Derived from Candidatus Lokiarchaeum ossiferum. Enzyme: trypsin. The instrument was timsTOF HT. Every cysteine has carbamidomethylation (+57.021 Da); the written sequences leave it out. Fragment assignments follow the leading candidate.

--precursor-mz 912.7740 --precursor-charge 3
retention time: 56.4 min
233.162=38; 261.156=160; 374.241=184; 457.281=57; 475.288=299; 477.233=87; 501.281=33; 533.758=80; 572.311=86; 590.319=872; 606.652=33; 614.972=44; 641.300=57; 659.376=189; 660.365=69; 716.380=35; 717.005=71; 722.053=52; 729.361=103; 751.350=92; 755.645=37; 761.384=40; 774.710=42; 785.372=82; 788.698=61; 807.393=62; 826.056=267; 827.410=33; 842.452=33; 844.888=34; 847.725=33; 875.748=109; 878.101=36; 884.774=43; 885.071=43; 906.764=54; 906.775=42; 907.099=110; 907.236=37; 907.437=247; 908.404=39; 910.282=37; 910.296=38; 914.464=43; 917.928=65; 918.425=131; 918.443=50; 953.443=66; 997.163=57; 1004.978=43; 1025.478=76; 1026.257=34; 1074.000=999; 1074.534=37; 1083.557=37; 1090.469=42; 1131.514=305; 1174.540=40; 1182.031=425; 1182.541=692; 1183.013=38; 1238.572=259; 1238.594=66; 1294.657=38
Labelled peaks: {"501.281": "y(5)+", "729.361": "y(8)+ +GNG", "842.452": "y(9)+ +I", "641.300": "y(13)++", "751.350": "y(15)++ +GY", "917.928": "y(17)++ +FW", "953.443": "y(18)++ +A", "1025.478": "y(20)++ +SG", "1074.000": "y(21)++ +P", "1131.514": "y(22)++ +D", "1182.031": "y(23)++ +T", "1238.572": "y(24)++ +L", "826.056": "y(24)+++", "261.156": "b(2)+ +LF", "374.241": "b(3)+ +L", "475.288": "b(4)+ +T", "590.319": "b(5)+ +D", "457.281": "b(4)-H2O+", "572.311": "b(5)-H2O+", "233.162": "a(2)+", "906.764": "parent-H2O+++", "907.099": "parent-NH3+++", "477.233": "int(FLTD)", "907.437": "parent-NH3+++ isotope", "918.425": "y(17)++ isotope", "1182.541": "y(23)++ isotope"}
Rank 1: LFLTDPSGAFWGYHACAIGNGSPAAR, highly likely
Theoretical neutral mass: 2735.2915 Da
Species: Candidatus Lokiarchaeum
Precursor neutral mass: 2735.300 Da
Order not fixed by the main ion series: L1-F2, S7-G8, F10-W11, G12-Y13, H14-A17, G19-G21, S22-R26